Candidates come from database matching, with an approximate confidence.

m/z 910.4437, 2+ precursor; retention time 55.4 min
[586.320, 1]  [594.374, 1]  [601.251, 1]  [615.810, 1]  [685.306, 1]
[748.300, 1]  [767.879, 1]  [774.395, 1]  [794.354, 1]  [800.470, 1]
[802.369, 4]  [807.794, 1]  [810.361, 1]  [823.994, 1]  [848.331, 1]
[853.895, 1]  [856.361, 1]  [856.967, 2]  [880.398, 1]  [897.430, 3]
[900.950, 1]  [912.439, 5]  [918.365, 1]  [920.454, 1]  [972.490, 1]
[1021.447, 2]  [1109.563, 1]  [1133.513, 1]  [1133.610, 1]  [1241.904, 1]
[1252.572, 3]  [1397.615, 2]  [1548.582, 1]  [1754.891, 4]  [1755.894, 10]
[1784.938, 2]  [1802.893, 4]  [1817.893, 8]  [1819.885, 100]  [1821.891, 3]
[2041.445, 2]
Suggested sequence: AISSNM[Oxidation]REDITYLYK
Confidence in the match: strong, 90%
Modified residues: oxidation on M6
Elemental formula: C79H126N20O27S
Matched intensity: 57%
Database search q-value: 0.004
Protein match: Protein-glutamine gamma-glutamyltransferase K (TGM1, P22735)
Protein positions: 531-545
Protein's organism: Homo sapiens
Order not shown by the fragments: A1-D9, L13-K15
Marked peaks: 586.320 [y4], 800.470 [y6], 1133.513 [b10], 1397.615 [b12], 1819.885 [prec]

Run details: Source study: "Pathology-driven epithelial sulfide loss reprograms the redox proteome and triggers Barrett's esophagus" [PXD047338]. The material is from Homo sapiens. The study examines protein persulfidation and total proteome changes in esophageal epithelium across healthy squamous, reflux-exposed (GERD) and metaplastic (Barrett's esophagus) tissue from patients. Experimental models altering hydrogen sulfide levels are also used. The protein sample was treated with trypsin for digestion. The instrument used was timsTOF Pro 2.